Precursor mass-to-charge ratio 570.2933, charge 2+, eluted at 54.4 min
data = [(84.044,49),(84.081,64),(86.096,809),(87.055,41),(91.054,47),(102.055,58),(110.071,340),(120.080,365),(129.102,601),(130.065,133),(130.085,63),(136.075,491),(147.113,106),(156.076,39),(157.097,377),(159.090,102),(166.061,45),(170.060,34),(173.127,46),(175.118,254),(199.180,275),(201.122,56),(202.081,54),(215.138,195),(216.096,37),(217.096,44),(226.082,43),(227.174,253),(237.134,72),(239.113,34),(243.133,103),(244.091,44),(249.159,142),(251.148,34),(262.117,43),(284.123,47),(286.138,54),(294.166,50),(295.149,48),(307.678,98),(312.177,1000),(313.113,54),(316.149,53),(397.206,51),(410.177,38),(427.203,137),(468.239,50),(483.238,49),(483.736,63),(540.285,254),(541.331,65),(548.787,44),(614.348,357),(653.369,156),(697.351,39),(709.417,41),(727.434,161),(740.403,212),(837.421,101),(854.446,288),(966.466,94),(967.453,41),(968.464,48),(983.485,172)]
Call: [Carbamyl]-LENSLLDHR - highly likely
Mods: carbamylation on the N-terminus | Calculated mass: 1138.5731 Da | Precursor mass error: -0.9 ppm | Intensity explained: 65% | Cleavages seen: 8 of 8 | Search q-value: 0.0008 | Observed mass: 1138.572 Da
Fragment matches:
y2 312.177
imm. L/I 86.096
a1 129.102
b1 157.097
imm. H 110.071
y7 854.446
int. LL-CO 199.180
y1 175.118
y4 540.285
int. LL 227.174
y6 740.403
y8 983.485
y5 653.369
y3 427.203
y7-NH3 837.421
y8-NH3 966.466
y8-NH3(2+) 483.736
imm. E 102.055
int. SL 201.122
int. NS 202.081
b2 286.138
y2-H2O 294.166
imm. E-H2O 84.044
b8(2+) 483.238
y2-NH3 295.149
int. SL-CO 173.127
int. EN 244.091
int. EN-H2O 226.082
imm. N 87.055
y3-NH3 410.177
int. EN-CO 216.096

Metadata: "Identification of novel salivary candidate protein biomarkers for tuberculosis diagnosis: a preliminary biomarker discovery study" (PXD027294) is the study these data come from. The material is from Homo sapiens. The protein sample was treated with trypsin for digestion. Instrument and fragmentation method: Q Exactive, HCD.